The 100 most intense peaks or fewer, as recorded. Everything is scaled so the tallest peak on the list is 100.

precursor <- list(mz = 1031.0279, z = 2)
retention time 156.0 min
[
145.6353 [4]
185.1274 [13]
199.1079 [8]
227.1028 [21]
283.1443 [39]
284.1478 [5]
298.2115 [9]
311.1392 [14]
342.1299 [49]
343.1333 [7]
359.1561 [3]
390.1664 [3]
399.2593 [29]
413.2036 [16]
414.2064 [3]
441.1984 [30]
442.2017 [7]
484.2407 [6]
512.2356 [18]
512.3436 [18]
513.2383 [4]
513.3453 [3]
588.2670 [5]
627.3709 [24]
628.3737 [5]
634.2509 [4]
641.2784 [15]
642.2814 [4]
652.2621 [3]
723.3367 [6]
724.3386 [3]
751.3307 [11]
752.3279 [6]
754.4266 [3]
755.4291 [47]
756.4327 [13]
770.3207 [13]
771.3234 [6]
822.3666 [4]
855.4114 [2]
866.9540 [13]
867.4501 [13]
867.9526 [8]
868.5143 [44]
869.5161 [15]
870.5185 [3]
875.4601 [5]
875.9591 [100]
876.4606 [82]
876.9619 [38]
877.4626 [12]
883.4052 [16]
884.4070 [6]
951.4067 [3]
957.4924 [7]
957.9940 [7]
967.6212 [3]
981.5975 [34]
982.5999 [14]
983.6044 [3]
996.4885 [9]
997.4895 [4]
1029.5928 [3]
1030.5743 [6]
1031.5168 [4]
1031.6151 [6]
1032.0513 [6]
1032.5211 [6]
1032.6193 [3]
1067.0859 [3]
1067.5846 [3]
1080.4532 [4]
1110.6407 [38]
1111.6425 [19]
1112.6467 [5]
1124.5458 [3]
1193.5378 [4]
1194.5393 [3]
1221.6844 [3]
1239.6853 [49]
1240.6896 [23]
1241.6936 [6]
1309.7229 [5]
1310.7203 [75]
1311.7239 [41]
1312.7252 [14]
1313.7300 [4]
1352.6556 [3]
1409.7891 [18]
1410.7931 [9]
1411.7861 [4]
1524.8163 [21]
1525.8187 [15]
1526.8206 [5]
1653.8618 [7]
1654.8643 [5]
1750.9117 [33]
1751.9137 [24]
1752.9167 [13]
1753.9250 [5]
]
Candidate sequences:
#1 FYPEDVAEELIQDITLR[+10.0083] (0.99)
Monoisotopic mass: 2060.0342 Da; Bond coverage: 16 of 16; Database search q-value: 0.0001; Neutral mass: 2060.041 Da
Assignments: y1 (185.1274), int(PE-CO) (199.1079), int(PE) (227.1028), a2 (283.1443), a2 iso1 (284.1478), y2 (298.2115), b2 (311.1392), int(PED) (342.1299), int(PED) iso1 (343.1333), int(YPE) (390.1664), y3 (399.2593), int(PEDV) (441.1984), int(PEDV) iso1 (442.2017), int(PEDVA) (512.2356), y4 (512.3436), int(PEDVA) iso1 (513.2383), y4 iso1 (513.3453), y5 (627.3709), y5 iso1 (628.3737), b5-H2O (634.2509), int(PEDVAE) (641.2784), int(PEDVAE) iso1 (642.2814), b5 (652.2621), a6 (723.3367), a6 iso1 (724.3386), b6 (751.3307), b6 iso1 (752.3279), y6 (755.4291), y6 iso1 (756.4327), b7 (822.3666), y15-H2O++ (866.9540), y15-H2O++ iso1 (867.4501), y15-H2O++ iso2 (867.9526), y7 (868.5143), y7 iso1 (869.5161), y7 iso2 (870.5185), y15++ (875.9591), y15++ iso1 (876.4606), y15++ iso2 (876.9619), y15++ iso3 (877.4626), b8 (951.4067), y16++ (957.4924), y16++ iso1 (957.9940), y8 (981.5975), y8 iso1 (982.5999), y8 iso2 (983.6044), b9 (1080.4532), y9 (1110.6407), y9 iso1 (1111.6425), y9 iso2 (1112.6467), b10 (1193.5378), b10 iso1 (1194.5393), y10 (1239.6853), y10 iso1 (1240.6896), y10 iso2 (1241.6936), y11 (1310.7203), y11 iso1 (1311.7239), y11 iso2 (1312.7252), y11 iso3 (1313.7300), y12 (1409.7891), y12 iso1 (1410.7931), y12 iso2 (1411.7861), y13 (1524.8163), y13 iso1 (1525.8187), y13 iso2 (1526.8206), y14 (1653.8618), y14 iso1 (1654.8643), y15 (1750.9117), y15 iso1 (1751.9137), y15 iso2 (1752.9167), y15 iso3 (1753.9250)

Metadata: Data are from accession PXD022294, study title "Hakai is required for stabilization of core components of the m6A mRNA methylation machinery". The sample is from Drosophila melanogaster. Experimental condition: strain: S2R+; material: cells; silac mix: Hakai knockdown (heavy) vs lacZ control knockdown (light), forward. enzyme=trypsin. The spectra come from Q Exactive Plus, and fragmentation was by HCD.